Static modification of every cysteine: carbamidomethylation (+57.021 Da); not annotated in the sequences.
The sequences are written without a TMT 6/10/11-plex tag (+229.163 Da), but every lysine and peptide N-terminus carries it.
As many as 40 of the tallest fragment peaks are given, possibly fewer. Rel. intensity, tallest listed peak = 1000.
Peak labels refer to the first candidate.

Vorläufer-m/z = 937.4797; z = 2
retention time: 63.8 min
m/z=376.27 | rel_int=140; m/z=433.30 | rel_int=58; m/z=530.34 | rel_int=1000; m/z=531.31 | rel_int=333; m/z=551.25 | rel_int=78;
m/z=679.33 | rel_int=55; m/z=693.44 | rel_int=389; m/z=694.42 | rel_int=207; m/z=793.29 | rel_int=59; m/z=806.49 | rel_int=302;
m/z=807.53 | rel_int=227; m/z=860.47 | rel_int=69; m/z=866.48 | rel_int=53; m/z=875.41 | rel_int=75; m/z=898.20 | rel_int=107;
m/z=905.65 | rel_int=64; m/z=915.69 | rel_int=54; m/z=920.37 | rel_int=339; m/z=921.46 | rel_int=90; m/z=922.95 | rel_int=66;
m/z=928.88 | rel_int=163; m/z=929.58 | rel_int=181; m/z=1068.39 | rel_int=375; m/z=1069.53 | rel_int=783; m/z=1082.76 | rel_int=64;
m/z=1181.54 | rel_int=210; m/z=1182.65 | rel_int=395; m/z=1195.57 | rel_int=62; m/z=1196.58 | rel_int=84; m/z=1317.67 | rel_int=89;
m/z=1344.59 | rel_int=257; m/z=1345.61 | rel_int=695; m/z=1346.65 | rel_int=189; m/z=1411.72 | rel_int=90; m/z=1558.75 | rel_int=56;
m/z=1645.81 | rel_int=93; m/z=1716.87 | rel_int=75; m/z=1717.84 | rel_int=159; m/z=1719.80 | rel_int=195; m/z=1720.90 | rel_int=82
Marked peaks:
376.27,y1 +K
433.30,y2 +G
530.34,y3 +P
693.44,y4 +Y
806.49,y5 +I
1195.57,y8 +NCD
551.25,b3 +SFS
679.33,b4 +Q
793.29,b5 +N
1068.39,b7 +CD
1181.54,b8 +I
1344.59,b9 +Y
531.31,y3 M+1
694.42,y4 M+1
Putative IDs:
1) SFSQNCDIYPGK [confident, 99%]
Modifications: only the fixed ones | Elemental formula: C77[13C]8H130N18[15N]2O25S | Mass error: +0.1 ppm | Matched intensity: 44% | Cleavages seen: 8 of 11 | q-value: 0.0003 | Protein match: Kininogen-1 (KNG1, P01042) | Protein positions: 243-254 | Measured neutral mass: 1872.945 Da | Termini: one end was not made by the enzyme | Stretches of unproven order: S1-S3, C6-D7

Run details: The sample originates from Homo sapiens. Recorded for this sample: material: bronchoalveolar lavage fluid supernatant; mixed groups: active TB pretreatment and end of treatment in one TMT set; extract: albumin and IgG depleted, C18 StageTip fractionated peptides; fraction: fraction 4. Proteolysis: trypsin. Note that the data were acquired on Orbitrap Fusion Lumos with CID fragmentation. Fragment m/z values are accurate only to about 0.5.